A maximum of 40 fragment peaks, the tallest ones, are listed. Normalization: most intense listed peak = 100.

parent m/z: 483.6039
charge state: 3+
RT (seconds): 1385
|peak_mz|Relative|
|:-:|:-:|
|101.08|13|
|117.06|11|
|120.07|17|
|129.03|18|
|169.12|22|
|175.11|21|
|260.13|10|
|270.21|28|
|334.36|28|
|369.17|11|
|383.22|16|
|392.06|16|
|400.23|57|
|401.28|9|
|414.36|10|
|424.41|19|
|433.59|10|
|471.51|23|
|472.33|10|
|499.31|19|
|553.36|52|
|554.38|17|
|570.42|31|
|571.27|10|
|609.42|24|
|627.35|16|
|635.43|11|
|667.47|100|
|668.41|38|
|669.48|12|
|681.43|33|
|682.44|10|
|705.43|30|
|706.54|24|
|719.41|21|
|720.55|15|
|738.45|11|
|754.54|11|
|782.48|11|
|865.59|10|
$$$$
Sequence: RIPGEQTPAVPQR (almost certain)
Modified residues: none
Formula: C62H105N21O19
Calculated mass: 1447.7896 Da
Error: +0.2 ppm
Backbone bonds with an ion: 9 of 12
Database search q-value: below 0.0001
Protein match: Uncharacterized protein (TGME49_253140, S8F7L6)
Precursor neutral mass: 1447.790 Da
Stretches of unproven order: R1-I2, P3-G4, P11-Q12
Interpreted peaks:
175.11,y1
400.23,y3
499.31,y4
570.42,y5
667.47,y6
334.36,y6^2
270.21,b2
424.41,b4
553.36,b5
681.43,b6
782.48,b7
392.06,b7^2
401.28,y3+i
554.38,b5+i
571.27,y5+i
668.41,y6+i
682.44,b6+i

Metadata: Organism(s): Toxoplasma gondii. Proteins were cut into peptides with trypsin. Instrument of acquisition: Orbitrap Eclipse. Fragment m/z values are accurate only to about 0.5.